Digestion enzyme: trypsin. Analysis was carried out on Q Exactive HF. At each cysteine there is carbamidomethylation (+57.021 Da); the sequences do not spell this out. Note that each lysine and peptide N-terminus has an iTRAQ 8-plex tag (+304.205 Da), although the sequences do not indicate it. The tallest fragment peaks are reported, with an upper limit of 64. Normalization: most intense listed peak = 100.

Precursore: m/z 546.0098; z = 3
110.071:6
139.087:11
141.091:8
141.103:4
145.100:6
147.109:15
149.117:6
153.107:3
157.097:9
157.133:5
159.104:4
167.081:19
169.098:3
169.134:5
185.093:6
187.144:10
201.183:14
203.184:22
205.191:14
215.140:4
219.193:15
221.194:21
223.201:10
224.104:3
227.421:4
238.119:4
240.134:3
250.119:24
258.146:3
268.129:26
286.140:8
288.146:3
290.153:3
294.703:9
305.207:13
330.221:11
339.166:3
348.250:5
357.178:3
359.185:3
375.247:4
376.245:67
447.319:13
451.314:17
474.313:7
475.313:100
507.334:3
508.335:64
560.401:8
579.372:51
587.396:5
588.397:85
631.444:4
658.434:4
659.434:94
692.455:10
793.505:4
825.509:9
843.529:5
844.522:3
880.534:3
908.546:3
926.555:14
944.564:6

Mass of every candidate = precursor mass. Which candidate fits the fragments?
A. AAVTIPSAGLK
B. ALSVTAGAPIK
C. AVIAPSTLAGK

Final answer: C, AVIAPSTLAGK.

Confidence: 99%
Peaks accounted for: b(2) (475.313); b(4) (659.434); b(3) (588.397); b(1) (376.245); y(2) (508.335); y(3) (579.372); internal-PST-H2O (268.129); y(1) (451.314); b(7)-H2O (926.555); whole tag (305.207); a(2) (447.319); y(4) (692.455); b(6)-H2O (825.509); a(3) (560.401); internal-PST (286.140); b(7) (944.564); a(1) (348.250); a(4) (631.444); y(5) (793.505); y(6) (880.534); internal-AP (169.098)